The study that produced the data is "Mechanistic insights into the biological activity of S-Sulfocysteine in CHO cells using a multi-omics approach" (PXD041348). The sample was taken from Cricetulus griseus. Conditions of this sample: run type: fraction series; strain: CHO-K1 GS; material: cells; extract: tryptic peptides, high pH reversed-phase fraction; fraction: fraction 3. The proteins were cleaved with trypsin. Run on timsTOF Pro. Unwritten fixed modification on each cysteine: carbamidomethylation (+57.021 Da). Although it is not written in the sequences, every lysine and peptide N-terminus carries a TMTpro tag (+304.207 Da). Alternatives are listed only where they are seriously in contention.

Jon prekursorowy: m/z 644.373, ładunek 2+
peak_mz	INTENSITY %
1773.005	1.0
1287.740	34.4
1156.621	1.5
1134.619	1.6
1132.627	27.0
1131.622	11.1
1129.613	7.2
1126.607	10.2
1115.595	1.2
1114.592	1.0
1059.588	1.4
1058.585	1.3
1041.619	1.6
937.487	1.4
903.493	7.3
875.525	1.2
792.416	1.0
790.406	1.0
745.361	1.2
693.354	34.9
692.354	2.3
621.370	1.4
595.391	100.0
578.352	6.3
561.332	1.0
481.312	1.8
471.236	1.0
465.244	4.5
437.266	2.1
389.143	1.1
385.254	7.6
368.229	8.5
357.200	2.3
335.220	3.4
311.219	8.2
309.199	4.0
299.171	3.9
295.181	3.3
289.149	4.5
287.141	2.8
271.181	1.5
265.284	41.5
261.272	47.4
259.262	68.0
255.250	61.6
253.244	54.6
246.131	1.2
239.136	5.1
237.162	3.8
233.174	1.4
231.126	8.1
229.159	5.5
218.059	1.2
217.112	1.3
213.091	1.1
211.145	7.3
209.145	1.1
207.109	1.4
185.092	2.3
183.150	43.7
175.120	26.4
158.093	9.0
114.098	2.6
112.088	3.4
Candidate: CIDPLPIR [fairly confident]
Calculated monoisotopic mass: 1286.7341 Da; Intensity explained: 33%; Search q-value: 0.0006; Neutral mass: 1286.731 Da; Residues whose order the peaks leave open: I2-D3, P6-I7
Assignments:
112.088 R-NH3 immonium
158.093 y1-NH3
175.120 y1
368.229 y3-NH3
385.254 y3
465.244 b1
481.312 y4-NH3
595.391 y5
693.354 b3
790.406 b4
903.493 b5
1287.740 precursor